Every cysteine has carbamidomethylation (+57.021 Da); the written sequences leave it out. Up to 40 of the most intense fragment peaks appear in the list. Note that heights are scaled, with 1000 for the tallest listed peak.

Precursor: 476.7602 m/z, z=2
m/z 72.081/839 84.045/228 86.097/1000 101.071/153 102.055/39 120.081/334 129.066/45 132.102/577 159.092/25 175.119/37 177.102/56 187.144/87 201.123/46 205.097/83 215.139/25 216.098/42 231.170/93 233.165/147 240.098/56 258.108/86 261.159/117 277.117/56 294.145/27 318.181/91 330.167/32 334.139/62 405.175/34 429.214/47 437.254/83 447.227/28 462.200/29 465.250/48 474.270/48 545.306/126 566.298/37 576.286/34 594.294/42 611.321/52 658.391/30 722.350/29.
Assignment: FLGFEQVL - 99%
Mods: none
Chemical formula: C47H69N9O12
Calculated monoisotopic mass: 951.5066 Da
Precursor error: -0.8 ppm
Matched intensity: 86%
Backbone bonds with an ion: 6 of 7
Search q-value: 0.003
Specificity: one end was not made by the enzyme
Fragment annotation: 72.081 immonium V, 84.045 immonium E-H2O, 86.097 immonium L/I, 101.071 immonium Q, 102.055 immonium E, 120.081 immonium F, 132.102 y1, 177.102 GF-CO internal, 205.097 GF internal, 231.170 y2, 233.165 a2, 240.098 EQ-H2O internal, 258.108 EQ internal, 261.159 b2, 277.117 FE internal, 318.181 b3, 334.139 GFE internal, 405.175 FEQ internal, 437.254 a4, 462.200 GFEQ internal, 465.250 b4, 566.298 a5, 576.286 b5-H2O, 594.294 b5, 722.350 b6

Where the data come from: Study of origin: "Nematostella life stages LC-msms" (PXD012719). The origin of the sample is Nematostella vectensis. The digesting enzyme was trypsin. Mass spectrometer used: Q Exactive. The peak lists were processed by MaxQuant, which moves fragments of known charge to their 1+ m/z.